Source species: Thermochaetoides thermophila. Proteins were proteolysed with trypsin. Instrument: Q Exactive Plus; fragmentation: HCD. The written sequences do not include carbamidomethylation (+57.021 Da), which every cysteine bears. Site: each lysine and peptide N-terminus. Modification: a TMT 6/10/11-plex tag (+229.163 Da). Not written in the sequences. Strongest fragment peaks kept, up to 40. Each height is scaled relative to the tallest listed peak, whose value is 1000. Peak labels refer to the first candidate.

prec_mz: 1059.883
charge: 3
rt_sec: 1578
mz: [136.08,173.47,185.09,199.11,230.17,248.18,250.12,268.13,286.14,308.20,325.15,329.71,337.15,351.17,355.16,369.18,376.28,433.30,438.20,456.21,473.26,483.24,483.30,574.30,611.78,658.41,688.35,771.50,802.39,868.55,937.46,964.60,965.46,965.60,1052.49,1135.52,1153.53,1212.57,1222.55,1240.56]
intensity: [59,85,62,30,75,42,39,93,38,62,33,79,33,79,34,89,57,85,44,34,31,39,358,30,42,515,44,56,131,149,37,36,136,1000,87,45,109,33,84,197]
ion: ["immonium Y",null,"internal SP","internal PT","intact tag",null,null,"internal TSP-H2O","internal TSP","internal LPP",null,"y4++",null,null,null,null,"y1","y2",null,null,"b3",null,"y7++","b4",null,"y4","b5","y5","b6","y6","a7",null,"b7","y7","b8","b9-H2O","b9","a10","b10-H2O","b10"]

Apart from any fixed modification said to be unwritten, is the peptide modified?
No, nothing to report.

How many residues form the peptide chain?
It contains 27 residues.

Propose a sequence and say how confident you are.
DGATNNYSTSPTSSTPSTTLPPLPQGK
Estimated confidence: 99%